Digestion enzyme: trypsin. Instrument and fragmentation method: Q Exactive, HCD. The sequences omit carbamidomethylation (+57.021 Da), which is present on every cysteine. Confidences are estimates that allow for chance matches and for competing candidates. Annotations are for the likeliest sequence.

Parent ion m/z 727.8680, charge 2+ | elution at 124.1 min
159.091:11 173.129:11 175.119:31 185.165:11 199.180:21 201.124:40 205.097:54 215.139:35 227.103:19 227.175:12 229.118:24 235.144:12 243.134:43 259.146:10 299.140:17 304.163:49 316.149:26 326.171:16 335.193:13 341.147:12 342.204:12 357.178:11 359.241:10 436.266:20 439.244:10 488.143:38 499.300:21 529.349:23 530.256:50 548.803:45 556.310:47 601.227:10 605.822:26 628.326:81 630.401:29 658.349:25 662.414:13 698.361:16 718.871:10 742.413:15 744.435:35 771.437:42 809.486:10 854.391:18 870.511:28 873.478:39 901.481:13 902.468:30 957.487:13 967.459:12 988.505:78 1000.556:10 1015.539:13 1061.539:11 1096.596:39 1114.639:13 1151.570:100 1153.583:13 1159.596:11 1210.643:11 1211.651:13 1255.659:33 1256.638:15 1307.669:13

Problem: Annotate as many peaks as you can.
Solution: 175.119: y1, 205.097: b2, 304.163: b3, 359.241: y3, 529.349: y5, 630.401: y6, 718.871: precursor-H2O²⁺, 744.435: y7, 873.478: y8, 988.505: y9, 1151.570: y10, 1307.669: y12

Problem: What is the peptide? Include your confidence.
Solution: FGVYDENTGLALR - 99%